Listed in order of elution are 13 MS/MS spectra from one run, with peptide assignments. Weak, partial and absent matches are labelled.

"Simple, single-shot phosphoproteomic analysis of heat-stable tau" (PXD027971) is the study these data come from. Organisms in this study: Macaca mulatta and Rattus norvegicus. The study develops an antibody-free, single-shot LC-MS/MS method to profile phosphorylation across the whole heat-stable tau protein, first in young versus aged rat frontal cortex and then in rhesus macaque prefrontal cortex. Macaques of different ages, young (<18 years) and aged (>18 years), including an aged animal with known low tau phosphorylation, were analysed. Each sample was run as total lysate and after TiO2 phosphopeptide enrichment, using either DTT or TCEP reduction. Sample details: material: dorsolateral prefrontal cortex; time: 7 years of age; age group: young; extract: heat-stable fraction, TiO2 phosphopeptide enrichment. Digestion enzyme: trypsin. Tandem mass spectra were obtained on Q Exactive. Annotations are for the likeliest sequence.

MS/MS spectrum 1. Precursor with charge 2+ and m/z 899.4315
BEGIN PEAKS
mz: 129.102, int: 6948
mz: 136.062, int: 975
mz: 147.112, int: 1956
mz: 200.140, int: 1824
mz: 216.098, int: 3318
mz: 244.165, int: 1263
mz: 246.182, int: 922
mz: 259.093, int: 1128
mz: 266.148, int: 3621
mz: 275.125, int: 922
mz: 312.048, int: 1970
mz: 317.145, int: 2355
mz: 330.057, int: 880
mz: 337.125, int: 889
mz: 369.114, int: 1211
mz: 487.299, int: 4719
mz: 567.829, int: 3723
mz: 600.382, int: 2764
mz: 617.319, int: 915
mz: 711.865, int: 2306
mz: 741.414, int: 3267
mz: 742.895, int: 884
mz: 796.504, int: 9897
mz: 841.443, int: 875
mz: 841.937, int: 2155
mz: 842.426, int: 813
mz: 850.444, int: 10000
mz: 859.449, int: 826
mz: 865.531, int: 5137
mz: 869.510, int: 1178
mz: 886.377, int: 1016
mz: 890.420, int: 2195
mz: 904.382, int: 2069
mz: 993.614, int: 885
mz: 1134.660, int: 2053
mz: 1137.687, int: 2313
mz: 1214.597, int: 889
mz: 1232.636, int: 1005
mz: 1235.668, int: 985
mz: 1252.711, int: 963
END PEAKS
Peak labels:
129.10	y1-H2O
147.11	y1
216.10	b2
244.17	y2
317.15	b3
487.30	y4
600.38	y5
742.90	y14-H3PO4^2
796.50	y7
850.44	precursor-H3PO4^2
865.53	y8-H2O
890.42	precursor-H2O^2
904.38	b9-H3PO4
993.61	y9-H2O
1252.71	y12-H3PO4
Likeliest peptide: TNTMN[Deamidated]GS[Phospho]KSPVISRPK, 0.70; alternatively TNTMNGSKS[Phospho]PVISRPK at M+1, 0.15

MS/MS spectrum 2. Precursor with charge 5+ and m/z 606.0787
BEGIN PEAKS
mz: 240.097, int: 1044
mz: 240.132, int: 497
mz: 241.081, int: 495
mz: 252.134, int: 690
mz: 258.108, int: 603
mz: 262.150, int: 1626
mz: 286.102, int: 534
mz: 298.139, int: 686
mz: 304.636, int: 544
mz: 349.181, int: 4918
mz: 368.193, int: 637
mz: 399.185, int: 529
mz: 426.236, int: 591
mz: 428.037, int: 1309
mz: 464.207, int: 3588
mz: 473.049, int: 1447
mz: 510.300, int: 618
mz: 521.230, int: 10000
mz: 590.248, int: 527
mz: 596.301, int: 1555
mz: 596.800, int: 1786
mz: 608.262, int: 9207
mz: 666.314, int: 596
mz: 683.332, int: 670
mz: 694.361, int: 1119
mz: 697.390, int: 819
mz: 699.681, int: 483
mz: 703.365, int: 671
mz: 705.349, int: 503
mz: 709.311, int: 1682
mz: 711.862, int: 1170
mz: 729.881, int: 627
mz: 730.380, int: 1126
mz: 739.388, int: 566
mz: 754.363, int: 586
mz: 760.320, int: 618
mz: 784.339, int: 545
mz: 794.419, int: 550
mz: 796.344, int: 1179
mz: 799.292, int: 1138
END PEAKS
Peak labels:
240.10	b2-H2O
241.08	b2-NH3
258.11	b2
262.15	y2
298.14	int. PAE
304.64	y6^2
349.18	y3
368.19	b3-H2O
426.24	int. EKPA
464.21	y4
521.23	y5
590.25	y6-H2O
596.30	b11-H3PO4^2
596.80	b11-H3PO4^2 13C
608.26	y6
666.31	b6-NH3
683.33	b6
694.36	b13-H3PO4^2
709.31	y7
729.88	b14-H3PO4^2
730.38	b14-H3PO4^2 13C
796.34	y8
Likeliest peptide: QEKPAEKPAET[Phospho]PVATSPTATDSTSGDSSR at M+1, 0.85
Chemical formula: C120H198N35O54P
Cleavages seen: 9 of 28
Source protein: UV excision repair protein RAD23 (RAD23B, H9YX93)

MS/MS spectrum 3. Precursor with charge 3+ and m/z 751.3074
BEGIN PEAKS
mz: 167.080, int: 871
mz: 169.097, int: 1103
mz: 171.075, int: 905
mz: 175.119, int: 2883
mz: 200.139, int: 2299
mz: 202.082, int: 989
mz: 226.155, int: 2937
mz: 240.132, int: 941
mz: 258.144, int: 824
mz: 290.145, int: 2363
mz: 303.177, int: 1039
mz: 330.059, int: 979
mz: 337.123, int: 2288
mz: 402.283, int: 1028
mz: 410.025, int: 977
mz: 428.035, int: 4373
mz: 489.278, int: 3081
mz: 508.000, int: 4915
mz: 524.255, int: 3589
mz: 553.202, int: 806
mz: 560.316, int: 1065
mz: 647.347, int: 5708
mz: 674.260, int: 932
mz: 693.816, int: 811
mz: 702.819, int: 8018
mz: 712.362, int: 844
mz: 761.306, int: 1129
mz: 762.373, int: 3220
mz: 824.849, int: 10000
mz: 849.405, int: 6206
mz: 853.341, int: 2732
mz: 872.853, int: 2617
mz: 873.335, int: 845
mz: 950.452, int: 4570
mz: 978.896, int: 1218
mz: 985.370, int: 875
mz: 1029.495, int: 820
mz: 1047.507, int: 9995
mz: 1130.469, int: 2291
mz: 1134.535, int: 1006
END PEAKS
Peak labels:
175.12	y1
202.08	int. SN
240.13	int. ASV-H2O
258.14	int. ASV
303.18	y2
489.28	y4
524.26	y10^2
560.32	y5
647.35	y6
674.26	b7-H3PO4
762.37	y7
849.41	y8
950.45	y9
1029.50	y10-H2O
1047.51	y10
1134.54	y11
Likeliest peptide: M[Oxidation]S[Phospho]PMGTASGSNSPTSDSASVQR at M+1, 0.60; alternatively MSPM[Oxidation]GTAS[Phospho]GSNSPTSDSASVQR at M+1, 0.10; alternatively M[Oxidation]SPMGTASGS[Phospho]NSPTSDSASVQR at M+1, 0.05; alternatively M[Oxidation]SPMGTAS[Phospho]GSNSPTSDSASVQR at M+1, 0.05

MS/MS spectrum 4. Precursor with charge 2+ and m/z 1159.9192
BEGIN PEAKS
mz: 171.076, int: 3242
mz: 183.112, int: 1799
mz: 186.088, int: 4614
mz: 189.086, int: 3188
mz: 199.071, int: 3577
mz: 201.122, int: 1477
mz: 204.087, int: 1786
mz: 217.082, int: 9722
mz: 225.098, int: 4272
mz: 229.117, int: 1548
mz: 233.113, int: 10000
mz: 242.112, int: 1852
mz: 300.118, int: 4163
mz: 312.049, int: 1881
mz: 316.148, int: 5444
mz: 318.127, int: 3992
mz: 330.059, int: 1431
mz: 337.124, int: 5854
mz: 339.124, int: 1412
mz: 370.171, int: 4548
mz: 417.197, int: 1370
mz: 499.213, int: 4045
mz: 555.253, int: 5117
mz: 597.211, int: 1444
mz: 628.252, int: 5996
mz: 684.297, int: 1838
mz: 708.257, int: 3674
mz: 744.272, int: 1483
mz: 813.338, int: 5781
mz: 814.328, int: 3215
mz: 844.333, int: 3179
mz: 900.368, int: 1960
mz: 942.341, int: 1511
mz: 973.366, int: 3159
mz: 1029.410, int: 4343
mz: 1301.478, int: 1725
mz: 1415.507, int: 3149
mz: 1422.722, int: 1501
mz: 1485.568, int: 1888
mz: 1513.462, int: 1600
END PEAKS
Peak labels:
186.09	b2
233.11	y2
242.11	int. PGS
316.15	int. SEV
370.17	int. QPGS
499.21	int. PGSQE
555.25	b6
684.30	b7
813.34	b8
900.37	b9
1029.41	b10
1485.57	b14-H2O
Likeliest peptide: GQPGSQEESEESEEDAT[Phospho]SEVD, 0.45; alternatively GQPGSQEESEES[Phospho]EEDATSEVD, 0.25; alternatively GQPGSQEESEESEEDATS[Phospho]EVD, 0.20

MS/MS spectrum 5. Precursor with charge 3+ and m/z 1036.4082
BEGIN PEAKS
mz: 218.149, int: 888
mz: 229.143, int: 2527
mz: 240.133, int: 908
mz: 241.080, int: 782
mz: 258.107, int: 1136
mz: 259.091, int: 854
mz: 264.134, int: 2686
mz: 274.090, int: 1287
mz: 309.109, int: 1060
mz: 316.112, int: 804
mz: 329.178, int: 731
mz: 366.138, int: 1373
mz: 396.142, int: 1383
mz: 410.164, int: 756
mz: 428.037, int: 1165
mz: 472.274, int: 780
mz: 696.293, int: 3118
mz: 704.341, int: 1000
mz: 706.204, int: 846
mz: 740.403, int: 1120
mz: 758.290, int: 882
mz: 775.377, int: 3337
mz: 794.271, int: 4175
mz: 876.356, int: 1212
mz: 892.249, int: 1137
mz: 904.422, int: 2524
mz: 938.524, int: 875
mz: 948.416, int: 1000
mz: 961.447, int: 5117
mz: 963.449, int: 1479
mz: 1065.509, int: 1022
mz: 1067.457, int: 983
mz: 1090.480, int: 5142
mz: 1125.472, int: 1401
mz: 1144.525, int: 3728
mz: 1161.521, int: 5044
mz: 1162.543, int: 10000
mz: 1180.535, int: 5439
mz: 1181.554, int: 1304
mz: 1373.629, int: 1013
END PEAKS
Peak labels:
218.15	y2
258.11	int. AEG
316.11	int. EEG
329.18	y3-H2O
704.34	y6
775.38	y7
876.36	b8
904.42	y8
961.45	y9
1090.48	y10
1161.52	y11
Likeliest peptide: EGSSEKEEGEQEEGET[Phospho]EAEGEAEEVEAK at M+2, 0.40; alternatively EGSS[Phospho]EKEEGEQEEGETEAEGEAEEVEAK at M+2, 0.25; alternatively EGS[Phospho]SEKEEGEQEEGETEAEGEAEEVEAK at M+2, 0.20
Source protein: Vimentin (EGK_21230, G8F1E9)

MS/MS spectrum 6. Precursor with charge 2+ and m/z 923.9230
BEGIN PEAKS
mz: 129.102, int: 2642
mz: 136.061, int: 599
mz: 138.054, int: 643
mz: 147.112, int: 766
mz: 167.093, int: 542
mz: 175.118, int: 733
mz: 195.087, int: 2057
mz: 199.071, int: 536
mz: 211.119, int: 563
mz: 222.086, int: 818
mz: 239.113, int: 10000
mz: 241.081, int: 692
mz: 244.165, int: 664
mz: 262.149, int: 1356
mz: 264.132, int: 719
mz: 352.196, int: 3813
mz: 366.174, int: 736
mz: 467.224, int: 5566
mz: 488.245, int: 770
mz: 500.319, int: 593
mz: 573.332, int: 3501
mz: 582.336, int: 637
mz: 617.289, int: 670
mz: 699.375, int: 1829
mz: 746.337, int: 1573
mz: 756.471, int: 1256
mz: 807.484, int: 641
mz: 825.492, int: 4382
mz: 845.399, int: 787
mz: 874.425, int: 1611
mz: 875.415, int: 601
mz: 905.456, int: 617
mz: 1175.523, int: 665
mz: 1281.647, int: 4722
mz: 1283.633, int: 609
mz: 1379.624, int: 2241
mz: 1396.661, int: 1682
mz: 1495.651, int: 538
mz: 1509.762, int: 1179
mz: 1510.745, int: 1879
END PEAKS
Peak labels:
175.12	y1
211.12	a2
239.11	b2
262.15	y2
352.20	b3
366.17	int. HID
467.22	b4
573.33	y5
699.38	y7-H3PO4
874.43	precursor-H3PO4^2
1175.52	b11-H3PO4
1281.65	y12-H3PO4
1379.62	y12
1396.66	y13-H3PO4
1509.76	y14-H3PO4
Likeliest peptide: THIDPEIQDGS[Phospho]PITSR at M+1, 0.90
Chemical formula: C74H121N22O31P
Cleavages seen: 6 of 15
Source protein: PDZ and LIM domain protein 4 (PDLIM4, F7H1G7)

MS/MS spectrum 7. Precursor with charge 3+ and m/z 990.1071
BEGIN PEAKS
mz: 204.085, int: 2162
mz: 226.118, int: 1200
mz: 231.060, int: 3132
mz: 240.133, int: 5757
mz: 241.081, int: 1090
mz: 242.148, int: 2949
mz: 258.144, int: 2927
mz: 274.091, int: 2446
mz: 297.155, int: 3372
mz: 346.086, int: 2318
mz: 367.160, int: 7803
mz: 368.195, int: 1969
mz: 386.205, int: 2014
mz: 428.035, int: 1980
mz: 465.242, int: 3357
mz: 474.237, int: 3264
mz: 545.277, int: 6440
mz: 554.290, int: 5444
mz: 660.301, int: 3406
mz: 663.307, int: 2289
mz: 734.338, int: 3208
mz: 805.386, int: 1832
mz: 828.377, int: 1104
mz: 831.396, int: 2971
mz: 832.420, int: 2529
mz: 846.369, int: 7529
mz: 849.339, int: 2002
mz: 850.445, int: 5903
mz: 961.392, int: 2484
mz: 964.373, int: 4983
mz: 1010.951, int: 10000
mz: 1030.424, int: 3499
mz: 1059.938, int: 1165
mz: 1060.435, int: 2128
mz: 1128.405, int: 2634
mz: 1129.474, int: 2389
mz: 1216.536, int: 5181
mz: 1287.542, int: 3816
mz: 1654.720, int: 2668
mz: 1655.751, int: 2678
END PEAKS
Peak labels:
226.12	int. QP
240.13	b3-H2O
242.15	int. LQ
258.14	b3
297.16	int. QPA
367.16	int. PPGD
368.20	b4-H2O
386.21	b4
465.24	b5-H2O
474.24	y6
545.28	y7
554.29	b6
660.30	y8
832.42	b9-H2O
846.37	y10
850.45	b9
961.39	y11
1010.95	y23-H3PO4^2
1030.42	y12-H3PO4
1059.94	y23^2
1060.44	y23^2 13C
1128.41	y12
1129.47	y13-H3PO4
1216.54	y14-H3PO4
1287.54	y15-H3PO4
1654.72	y19-H3PO4
Likeliest peptide: GSLQPAPAQPPGDPAAQASVS[Phospho]N[Deamidated]GEDAGGGAGR, 0.90
Chemical formula: C118H187N38O50P
Cleavages seen: 10 of 31
Source protein: Ubiquitin domain-containing protein UBFD1 (UBFD1, H9FX70)

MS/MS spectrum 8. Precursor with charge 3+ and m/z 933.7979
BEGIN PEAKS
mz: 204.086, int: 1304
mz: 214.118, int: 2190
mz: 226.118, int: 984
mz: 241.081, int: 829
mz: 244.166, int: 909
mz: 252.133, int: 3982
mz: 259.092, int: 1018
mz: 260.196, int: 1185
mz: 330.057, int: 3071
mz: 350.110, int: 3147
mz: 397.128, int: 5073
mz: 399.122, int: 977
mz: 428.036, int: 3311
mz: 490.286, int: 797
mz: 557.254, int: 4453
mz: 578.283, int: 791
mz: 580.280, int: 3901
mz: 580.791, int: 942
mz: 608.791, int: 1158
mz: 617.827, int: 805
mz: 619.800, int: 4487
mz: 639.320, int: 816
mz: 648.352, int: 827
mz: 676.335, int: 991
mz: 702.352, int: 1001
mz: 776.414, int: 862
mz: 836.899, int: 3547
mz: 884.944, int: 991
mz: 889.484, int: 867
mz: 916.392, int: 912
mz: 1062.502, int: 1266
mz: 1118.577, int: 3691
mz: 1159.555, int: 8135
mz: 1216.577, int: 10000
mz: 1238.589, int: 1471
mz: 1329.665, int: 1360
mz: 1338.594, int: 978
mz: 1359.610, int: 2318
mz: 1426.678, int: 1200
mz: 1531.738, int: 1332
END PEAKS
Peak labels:
214.12	b2
260.20	y2
350.11	int. PAT[Phospho]
490.29	y4
580.28	y11^2
608.79	y12^2
648.35	y6
776.41	y7
1062.50	y10
1118.58	y22^2
1159.56	y11
1216.58	y12
1329.67	y13
Likeliest peptide: NVPAT[Phospho]PPRTGSPLTIGPGNDQSATEIK at M+1, 0.85; alternatively NVPATPPRTGS[Phospho]PLTIGPGNDQSATEIK at M+1, 0.05
Chemical formula: C116H193N34O44P
Cleavages seen: 10 of 26

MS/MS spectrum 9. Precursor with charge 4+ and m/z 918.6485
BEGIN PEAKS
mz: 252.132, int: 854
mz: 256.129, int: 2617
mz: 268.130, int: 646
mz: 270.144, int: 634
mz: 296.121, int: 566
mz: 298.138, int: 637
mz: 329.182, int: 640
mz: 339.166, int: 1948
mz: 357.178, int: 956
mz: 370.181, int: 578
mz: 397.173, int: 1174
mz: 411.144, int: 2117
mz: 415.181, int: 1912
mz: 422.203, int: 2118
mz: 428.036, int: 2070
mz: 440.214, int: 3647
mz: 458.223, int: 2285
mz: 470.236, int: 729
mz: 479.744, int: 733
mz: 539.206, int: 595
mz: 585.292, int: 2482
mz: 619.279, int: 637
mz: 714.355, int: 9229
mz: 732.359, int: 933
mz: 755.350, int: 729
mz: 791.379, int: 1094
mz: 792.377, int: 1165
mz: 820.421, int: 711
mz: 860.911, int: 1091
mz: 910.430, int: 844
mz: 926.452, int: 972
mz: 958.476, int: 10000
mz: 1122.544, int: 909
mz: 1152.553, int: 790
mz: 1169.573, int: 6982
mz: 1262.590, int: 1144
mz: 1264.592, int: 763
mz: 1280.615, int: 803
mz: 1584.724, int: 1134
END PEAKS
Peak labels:
252.13	int. PAT-H2O
256.13	b3
270.14	int. PAT
329.18	a4
339.17	b4-H2O
357.18	b4
415.18	int. TTPD
440.21	b5-H2O
458.22	b5
470.24	y4
479.74	y8^2
585.29	y10^2
714.36	y6
755.35	int. PFPFHE
792.38	y14^2
958.48	y8
1152.55	y10-NH3
1169.57	y10
1262.59	y23-H3PO4^2
1280.62	y11-H2O
Likeliest peptide: SPATTPDTT[Phospho]PARTPTDEST[Phospho]PTSEPNPFPFHEGK at M+1, 0.15; alternatively SPATTPDTT[Phospho]PART[Phospho]PTDESTPTSEPNPFPFHEGK at M+1, 0.15; alternatively SPATTPDTTPART[Phospho]PTDEST[Phospho]PTSEPNPFPFHEGK at M+1, 0.10; alternatively SPATTPDTT[Phospho]PARTPTDES[Phospho]TPTSEPNPFPFHEGK at M+1, 0.10

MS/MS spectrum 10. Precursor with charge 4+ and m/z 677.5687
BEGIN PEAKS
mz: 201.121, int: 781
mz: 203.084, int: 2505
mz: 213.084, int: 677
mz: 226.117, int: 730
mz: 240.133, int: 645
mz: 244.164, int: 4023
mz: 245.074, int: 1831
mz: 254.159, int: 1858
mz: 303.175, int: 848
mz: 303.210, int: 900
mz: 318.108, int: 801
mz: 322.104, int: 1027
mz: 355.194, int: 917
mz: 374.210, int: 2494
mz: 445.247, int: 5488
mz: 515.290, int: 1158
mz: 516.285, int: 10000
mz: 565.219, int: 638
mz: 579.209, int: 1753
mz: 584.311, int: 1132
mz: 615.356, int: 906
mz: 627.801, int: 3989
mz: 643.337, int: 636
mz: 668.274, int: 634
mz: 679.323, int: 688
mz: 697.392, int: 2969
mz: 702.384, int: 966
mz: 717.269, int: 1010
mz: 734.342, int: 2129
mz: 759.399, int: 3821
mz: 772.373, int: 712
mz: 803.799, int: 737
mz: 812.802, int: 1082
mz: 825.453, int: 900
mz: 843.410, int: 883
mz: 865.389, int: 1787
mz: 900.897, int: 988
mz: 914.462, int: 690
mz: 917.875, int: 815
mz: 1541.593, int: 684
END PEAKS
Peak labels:
213.08	int. PD
245.07	int. DE
303.18	y3
374.21	y4
445.25	y5
516.29	y6
615.36	y7
702.38	y8
759.40	y9
803.80	b14-H2O^2
812.80	b14^2
917.88	b16^2
Likeliest peptide: GPPDFS[Phospho]SDEEREPTPILGSVAAAAGR at M+1, 0.35; alternatively GPPDFSS[Phospho]DEEREPTPILGSVAAAAGR at M+1, 0.25; alternatively GPPDFSSDEEREPT[Phospho]PILGSVAAAAGR at M+1, 0.25
Source protein: Thymopoietin (TMPO, F7HAU0)

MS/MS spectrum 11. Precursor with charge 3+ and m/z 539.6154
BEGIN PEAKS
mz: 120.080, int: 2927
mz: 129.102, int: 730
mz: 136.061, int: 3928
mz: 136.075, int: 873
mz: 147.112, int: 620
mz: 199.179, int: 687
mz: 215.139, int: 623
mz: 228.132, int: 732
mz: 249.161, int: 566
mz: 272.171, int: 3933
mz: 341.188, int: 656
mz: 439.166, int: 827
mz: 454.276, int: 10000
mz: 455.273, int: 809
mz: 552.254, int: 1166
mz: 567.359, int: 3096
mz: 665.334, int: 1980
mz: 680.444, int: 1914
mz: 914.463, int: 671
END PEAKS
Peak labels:
129.10	y1-H2O
147.11	y1
341.19	y3
454.28	y4
567.36	y5
Likeliest peptide: TNADTDGM[Oxidation]VKILGHK at M+1, 0.85
Chemical formula: C67H114N20O24S
Cleavages seen: 4 of 14
Source protein: Dihydrolipoyl dehydrogenase, mitochondrial (Dld, Q6P6R2)

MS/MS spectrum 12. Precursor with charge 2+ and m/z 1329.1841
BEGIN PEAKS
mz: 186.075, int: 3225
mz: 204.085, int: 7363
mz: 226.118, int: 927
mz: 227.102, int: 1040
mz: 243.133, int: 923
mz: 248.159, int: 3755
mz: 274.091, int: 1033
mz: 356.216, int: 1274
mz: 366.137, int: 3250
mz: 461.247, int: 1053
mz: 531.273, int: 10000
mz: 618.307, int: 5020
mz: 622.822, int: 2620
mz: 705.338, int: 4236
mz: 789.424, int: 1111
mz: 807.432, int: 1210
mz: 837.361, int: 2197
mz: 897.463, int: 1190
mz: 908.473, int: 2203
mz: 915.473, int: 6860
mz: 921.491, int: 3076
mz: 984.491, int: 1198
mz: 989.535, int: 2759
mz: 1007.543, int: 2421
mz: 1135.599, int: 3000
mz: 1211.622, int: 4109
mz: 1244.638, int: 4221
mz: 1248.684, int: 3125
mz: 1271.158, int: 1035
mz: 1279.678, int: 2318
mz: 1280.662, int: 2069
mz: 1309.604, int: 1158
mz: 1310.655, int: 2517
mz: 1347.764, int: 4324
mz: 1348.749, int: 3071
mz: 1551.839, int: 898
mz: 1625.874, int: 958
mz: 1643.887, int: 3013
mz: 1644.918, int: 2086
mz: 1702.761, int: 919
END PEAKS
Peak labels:
243.13	b2
248.16	y2
356.22	b3
531.27	y5
618.31	y6
705.34	y7
789.42	b7-H2O
807.43	b7
897.46	y9-H2O
908.47	b8
915.47	y9
984.49	y10-H3PO4
989.54	b9-H2O
1007.54	b9
1135.60	b10
1211.62	y13-H3PO4
1248.68	b11
1279.68	precursor-H3PO4^2
1309.60	y13
1347.76	b12
1551.84	y16-H3PO4
1643.89	b16-H3PO4
Likeliest peptide: ELLVSQHTVQLVGGLS[Phospho]PLSSPADTK at M+1, 0.99
Chemical formula: C113H191N30O41P
Cleavages seen: 13 of 24
Source protein: Apoptotic chromatin condensation inducer in the nucleus (ACIN1, A0A1D5QZ94)

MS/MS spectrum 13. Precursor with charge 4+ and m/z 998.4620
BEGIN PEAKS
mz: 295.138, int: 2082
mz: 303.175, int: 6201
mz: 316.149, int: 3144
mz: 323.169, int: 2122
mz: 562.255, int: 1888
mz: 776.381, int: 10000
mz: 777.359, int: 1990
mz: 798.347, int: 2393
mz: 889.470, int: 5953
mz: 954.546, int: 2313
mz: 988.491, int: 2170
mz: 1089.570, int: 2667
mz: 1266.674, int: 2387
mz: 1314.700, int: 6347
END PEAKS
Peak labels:
303.18	y2
562.26	y5
776.38	y7
889.47	y8
1089.57	y10
1314.70	y12
Likeliest peptide: SYNSS[Phospho]PVTAQEPAHGGMQPDGAIWNPQSLITLSGDQR at M+1, 0.35; alternatively SYNS[Phospho]SPVTAQEPAHGGMQPDGAIWNPQSLITLSGDQR at M+1, 0.10; alternatively S[Phospho]YNSSPVTAQEPAHGGMQPDGAIWNPQSLITLSGDQR at M+1, 0.05